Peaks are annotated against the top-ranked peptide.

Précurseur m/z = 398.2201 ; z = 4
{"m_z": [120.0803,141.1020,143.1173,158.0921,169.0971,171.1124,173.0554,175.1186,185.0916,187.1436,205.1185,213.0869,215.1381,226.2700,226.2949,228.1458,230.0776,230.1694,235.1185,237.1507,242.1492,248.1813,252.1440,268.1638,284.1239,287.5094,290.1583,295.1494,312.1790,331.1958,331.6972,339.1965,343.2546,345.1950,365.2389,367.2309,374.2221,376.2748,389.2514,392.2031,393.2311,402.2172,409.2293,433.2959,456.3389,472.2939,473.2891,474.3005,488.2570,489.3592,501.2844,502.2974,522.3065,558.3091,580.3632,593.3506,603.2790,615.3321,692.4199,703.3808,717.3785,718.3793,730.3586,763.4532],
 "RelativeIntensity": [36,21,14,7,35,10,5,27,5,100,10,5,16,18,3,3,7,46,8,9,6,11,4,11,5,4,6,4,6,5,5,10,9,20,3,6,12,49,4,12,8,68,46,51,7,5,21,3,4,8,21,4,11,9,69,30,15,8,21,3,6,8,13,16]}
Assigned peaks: y1 175.12, y2 312.18, y3 409.23, y3++ 205.12, y4 522.31, y5 593.35, y6 692.42, y7 763.45, y8+++ 287.51, b1 345.20, b2 402.22, b3 501.28, b4 558.31, b5 615.33, b6 730.36, y1-NH3 158.09, y2-NH3 295.15, y3-NH3 392.20, a2 374.22, a3 473.29, int GGD 230.08, int AVA 242.15, int PAV 268.16, int DPA 284.12, cleaved tag 230.17
Best candidate: [+229.1629]-DGVGGDPAVALPHR
Probability: 0.99
Elemental formula: C66[13C]4H113N20[15N]O21; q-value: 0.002; Protein: Protein ERGIC-53 (LMAN1, P49257); Taxon: Homo sapiens; Cleavage: one end was not made by the enzyme

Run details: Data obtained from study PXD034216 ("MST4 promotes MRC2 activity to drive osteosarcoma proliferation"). The analysed material came from Homo sapiens. The sample: strain: SaOS-2; material: osteosarcoma cells; tmt mix: MST4 overexpression and empty vector control, three replicates each. The proteins had been digested by trypsin. The spectra come from Orbitrap Fusion, and fragmentation was by HCD.